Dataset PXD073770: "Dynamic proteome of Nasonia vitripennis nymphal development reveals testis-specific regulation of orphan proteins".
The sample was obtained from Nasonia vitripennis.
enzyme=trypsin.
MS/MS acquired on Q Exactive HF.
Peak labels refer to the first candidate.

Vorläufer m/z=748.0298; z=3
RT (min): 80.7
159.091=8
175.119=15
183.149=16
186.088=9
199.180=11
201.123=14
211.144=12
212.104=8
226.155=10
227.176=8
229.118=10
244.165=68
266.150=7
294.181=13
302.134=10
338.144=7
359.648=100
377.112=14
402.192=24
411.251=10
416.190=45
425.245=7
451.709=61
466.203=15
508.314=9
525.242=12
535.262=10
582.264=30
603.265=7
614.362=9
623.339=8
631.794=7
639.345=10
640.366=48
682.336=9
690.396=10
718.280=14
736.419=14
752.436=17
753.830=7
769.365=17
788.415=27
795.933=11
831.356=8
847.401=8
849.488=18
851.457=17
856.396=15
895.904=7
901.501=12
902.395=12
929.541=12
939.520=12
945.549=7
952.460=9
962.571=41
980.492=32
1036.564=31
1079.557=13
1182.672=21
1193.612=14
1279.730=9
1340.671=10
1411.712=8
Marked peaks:
294.181 → y2 +FK
508.314 → y4 +TI
623.339 → y5 +D
736.419 → y6 +I
851.457 → y7 +D
980.492 → y8 +E
1079.557 → y9 +V
1193.612 → y10 +N
1340.671 → y11 +F
1411.712 → y12 +A
466.203 → b5
603.265 → b6 +H
302.134 → b6 2+
718.280 → b7 +D
359.648 → b7 2+
416.190 → b8 2+ +I
902.395 → b9 +A
451.709 → b9 2+
525.242 → b10 2+ +F
582.264 → b11 2+ +N
631.794 → b12 2+ +V
753.830 → b14 2+ +ED
201.123 → int(DI-CO)
229.118 → int(DI)
Best match: HGDGVHDIAFNVEDIDTIFK
Reliability: high
Mods: none; Calculated monoisotopic mass: 2241.0702 Da; Error: -1.2 ppm; Share of listed intensity explained: 44%; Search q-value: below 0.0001; Source protein: 4-hydroxyphenylpyruvate dioxygenase (A0A7M7LR21); Species: Nasonia vitripennis; Order not shown by the fragments: H1-V5, T17-I18, F19-K20